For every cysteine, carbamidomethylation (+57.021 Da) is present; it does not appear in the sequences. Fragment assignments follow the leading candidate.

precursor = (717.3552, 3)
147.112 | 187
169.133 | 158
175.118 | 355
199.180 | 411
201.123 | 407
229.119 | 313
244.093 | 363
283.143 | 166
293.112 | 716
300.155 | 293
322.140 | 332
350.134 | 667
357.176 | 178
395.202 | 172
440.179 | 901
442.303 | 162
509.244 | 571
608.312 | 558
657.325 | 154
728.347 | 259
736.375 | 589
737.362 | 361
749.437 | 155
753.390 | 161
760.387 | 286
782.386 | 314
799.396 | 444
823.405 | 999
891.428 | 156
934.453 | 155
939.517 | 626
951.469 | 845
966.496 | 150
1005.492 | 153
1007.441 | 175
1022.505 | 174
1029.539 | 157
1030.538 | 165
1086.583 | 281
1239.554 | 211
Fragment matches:
- y1, 175.118
- int(DAL), 300.155
- y3, 395.202
- y4, 509.244
- y5, 608.312
- b7, 657.325
- b8, 728.347
- y6, 736.375
- b9, 799.396
- y7, 823.405
- y8-NH3, 934.453
- y8, 951.469
- y9-NH3, 1005.492
- y9, 1022.505
Match: TGAQDALAAIDTAQSQVNGYR
ID confidence: very strong
Modified residues: none | Elemental formula: C89H144N28O34 | Calculated monoisotopic mass: 2149.0400 Da | Error: +1.8 ppm | Matched intensity: 41% | Precursor neutral mass: 2149.044 Da | Residues whose order the peaks leave open: T1-L7, I10-T12, G19-Y20

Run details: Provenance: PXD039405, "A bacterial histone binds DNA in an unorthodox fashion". Experimental condition: organism: Bdellovibrio bacteriovorus; material: cells; extract: whole cell extract; method: Q Exactive, HCD, 120 min gradient. The digesting enzyme was trypsin. Fragmentation used: HCD.